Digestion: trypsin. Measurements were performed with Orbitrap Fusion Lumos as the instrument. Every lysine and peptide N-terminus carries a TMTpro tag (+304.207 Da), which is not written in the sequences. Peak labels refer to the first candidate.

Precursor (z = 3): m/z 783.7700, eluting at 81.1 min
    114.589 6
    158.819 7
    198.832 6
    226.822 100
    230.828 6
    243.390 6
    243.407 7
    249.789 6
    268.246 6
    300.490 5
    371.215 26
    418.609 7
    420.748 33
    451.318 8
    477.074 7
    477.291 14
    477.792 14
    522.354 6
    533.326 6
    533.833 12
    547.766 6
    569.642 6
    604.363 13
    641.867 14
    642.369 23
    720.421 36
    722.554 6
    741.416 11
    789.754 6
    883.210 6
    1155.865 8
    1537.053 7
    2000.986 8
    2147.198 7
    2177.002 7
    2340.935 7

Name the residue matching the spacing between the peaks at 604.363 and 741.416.
The peaks are 137.053 apart, matching histidine (H) with residue mass 137.059.

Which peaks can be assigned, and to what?
451.318 y1+ +K, 720.421 y4+ +PGD, 533.326 b2+ +LD, 604.363 b3+ +A, 741.416 b4+ +H, 371.215 b4++, 420.748 b5++ +V, 477.291 b6++ +L, 533.833 b7++ +I, 641.867 b9++ +TD, 477.792 b6++ iso1

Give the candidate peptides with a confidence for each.
LDAHVLITDLSM(+15.99)PGDK (confidence 99%)

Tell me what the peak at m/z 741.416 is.
mz=741.416; ion=b4+; description=the first 4 residues (LDAH), charge 1+

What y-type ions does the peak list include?
y1 and y4.

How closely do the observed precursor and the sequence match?
The calculated m/z equals 783.7708; accordingly, the error equals -1.1 ppm.